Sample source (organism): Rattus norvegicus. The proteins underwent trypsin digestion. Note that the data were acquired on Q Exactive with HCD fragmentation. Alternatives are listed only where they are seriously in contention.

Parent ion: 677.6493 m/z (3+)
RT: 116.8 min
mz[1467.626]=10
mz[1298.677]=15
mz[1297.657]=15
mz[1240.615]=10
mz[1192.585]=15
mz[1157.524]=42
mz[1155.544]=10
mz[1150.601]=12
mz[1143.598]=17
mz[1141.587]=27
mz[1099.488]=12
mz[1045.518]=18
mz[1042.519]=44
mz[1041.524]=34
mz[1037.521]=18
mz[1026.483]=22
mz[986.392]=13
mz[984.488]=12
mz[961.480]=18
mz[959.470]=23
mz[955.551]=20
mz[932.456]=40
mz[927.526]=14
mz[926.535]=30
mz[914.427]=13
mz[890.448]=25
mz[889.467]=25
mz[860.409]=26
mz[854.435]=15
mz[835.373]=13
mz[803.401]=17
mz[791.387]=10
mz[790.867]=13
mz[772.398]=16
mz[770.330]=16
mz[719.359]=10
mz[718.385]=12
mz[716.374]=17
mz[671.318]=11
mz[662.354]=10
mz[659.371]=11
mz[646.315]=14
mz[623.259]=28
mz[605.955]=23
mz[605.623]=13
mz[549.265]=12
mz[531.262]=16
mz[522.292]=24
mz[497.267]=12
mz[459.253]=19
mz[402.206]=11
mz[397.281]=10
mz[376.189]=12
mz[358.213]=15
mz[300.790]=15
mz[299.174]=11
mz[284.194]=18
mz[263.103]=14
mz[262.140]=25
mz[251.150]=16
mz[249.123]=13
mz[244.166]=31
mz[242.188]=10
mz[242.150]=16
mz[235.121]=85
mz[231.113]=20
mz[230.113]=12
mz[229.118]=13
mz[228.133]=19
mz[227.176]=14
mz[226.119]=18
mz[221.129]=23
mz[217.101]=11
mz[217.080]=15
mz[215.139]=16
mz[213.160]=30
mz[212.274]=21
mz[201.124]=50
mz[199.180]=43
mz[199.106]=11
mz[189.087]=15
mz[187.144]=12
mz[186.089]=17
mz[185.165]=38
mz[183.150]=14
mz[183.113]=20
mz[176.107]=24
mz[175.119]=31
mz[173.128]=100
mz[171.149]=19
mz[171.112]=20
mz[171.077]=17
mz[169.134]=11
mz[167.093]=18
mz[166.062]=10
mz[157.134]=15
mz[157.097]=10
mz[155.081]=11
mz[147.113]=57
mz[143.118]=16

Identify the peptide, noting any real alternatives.
TDPHLC[+57.0215]DFLESH[+57.0215]FLDK, probability 90%

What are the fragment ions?
147.113 [y1]; 262.140 [y2]; 522.292 [y4]; 716.374 [y5]; 803.401 [y6]; 402.206 [y6^2]; 932.456 [y7]; 1045.518 [y8]; 1192.585 [y9]; 790.867 [y12^2]; 605.623 [y14^3]; 217.080 [b2]; 986.392 [b8]; 1099.488 [b9]; 914.427 [y7-18]; 189.087 [a2]; 605.955 [y14^3 iso1]